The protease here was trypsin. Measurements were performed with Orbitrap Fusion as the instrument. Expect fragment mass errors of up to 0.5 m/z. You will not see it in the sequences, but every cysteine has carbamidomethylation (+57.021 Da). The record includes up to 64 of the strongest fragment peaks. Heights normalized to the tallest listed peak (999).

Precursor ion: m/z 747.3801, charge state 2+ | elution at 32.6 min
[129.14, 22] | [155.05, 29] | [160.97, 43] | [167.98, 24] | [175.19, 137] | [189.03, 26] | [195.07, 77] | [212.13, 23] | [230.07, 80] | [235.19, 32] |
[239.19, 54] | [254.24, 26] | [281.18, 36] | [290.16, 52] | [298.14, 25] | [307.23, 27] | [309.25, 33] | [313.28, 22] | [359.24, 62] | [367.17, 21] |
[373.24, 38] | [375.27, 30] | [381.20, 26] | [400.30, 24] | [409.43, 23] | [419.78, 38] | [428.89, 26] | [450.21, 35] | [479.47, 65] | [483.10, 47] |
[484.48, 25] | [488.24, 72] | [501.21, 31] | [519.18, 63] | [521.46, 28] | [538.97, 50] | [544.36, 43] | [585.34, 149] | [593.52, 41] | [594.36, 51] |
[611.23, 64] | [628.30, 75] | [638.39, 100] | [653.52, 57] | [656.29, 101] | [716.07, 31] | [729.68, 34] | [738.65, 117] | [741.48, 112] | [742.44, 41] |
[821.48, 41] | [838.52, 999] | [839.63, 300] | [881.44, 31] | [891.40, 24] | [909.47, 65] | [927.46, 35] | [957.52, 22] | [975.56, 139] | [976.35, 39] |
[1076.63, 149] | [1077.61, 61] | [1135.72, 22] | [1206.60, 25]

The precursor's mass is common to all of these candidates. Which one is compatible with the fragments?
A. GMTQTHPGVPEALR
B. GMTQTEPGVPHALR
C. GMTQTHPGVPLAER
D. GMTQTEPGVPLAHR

A fits best.

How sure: 99%
Peak annotations: 175.19 y1; 189.03 b2; 290.16 b3; 359.24 y3; 400.30 b4-18; 419.78 y8^2; 501.21 b5-18; 519.18 b5; 538.97 y10^2; 585.34 y5; 628.30 a6; 638.39 b6-18; 653.52 y12^2; 656.29 b6; 738.65 prec-18^2; 741.48 y7; 742.44 y7 iso1; 821.48 y8-17; 838.52 y8; 839.63 y8 iso1; 881.44 a9; 891.40 b9-18; 909.47 b9; 957.52 y9-18; 975.56 y9; 1076.63 y10; 1077.61 y10 iso1; 1206.60 b12